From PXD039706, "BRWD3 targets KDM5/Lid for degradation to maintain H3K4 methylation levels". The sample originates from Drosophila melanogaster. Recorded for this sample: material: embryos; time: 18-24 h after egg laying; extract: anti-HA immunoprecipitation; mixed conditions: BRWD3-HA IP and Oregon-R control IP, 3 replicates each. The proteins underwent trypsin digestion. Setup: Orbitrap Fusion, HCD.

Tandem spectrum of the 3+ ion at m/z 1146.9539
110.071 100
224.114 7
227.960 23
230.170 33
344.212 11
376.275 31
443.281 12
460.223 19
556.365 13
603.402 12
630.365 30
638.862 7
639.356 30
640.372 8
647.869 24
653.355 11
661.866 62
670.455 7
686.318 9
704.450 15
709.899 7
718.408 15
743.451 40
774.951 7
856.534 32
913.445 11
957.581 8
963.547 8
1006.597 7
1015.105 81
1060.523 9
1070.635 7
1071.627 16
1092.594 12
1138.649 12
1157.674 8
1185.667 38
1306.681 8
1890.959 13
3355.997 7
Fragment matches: 376.275: y1 +K(tmt) | 603.402: y3 +NI | 704.450: y4 +T | 963.547: y6 +C(cam)V | 1092.594: y7 +E | 1306.681: y9 +VD | 1890.959: y15 | 630.365: b4 | 743.451: b5 +I | 856.534: b6 +L | 957.581: b7 +T | 1071.627: b8 +N | 1185.667: b9 +N | 661.866: b10 2+ +H | 718.408: b11 2+ +L | 774.951: b12 2+ +I | 344.212: y4-NH3 2+ | 653.355: b10-NH3 2+ | 709.899: b11-NH3 2+ | 1157.674: a9 | 110.071: immonium H | 230.170: cleaved tag
Proposed sequence: (tmt)-SALEILTNNHLIPASSLEVDEC(cam)VTNIK(tmt)
Confidence in the match: very strong
Theoretical neutral mass: 3437.8482 Da; Precursor mass error: -2.4 ppm; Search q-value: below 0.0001; Source protein: Nuclear pore complex protein Nup93-1 (Nup93-1, Q9XZ06); Location: 709-735